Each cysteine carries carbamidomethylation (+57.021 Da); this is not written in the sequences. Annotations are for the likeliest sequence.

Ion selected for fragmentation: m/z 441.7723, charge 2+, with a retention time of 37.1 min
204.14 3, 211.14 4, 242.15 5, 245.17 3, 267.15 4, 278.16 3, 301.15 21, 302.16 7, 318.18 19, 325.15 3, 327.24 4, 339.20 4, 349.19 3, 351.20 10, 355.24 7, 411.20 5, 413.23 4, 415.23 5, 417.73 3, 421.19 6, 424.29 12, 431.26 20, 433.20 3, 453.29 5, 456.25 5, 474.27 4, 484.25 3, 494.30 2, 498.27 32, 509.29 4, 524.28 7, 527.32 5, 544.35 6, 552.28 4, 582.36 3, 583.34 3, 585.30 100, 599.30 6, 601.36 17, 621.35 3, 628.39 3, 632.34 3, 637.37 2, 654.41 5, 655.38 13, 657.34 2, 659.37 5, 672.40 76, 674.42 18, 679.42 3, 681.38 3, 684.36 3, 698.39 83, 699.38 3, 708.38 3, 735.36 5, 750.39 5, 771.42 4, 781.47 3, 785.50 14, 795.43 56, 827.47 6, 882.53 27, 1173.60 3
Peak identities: y2 = 204.14, b2 = 211.14, int IAG = 242.15, y3-NH3 = 301.15, y3 = 318.18, b4 = 339.20, y4 = 431.26, y5-NH3 = 527.32, y5 = 544.35, y6 = 601.36, y7-NH3 = 655.38, y7 = 672.40, b7 = 679.42, y8 = 785.50
Potential peptides: {"PIAGIINGK": 0.99}
PTMs: none | Mass error: -3.9 ppm | Explained intensity: 29% | Backbone bonds with an ion: 7 of 8 | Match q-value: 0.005 | Measured neutral mass: 881.530 Da | Termini: one end was not made by the enzyme | Residues whose order the peaks leave open: G8-K9

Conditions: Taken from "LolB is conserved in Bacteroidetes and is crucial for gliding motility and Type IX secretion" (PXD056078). Organism(s): Flavobacterium johnsoniae. Digestion: trypsin. Acquisition was done on timsTOF Pro.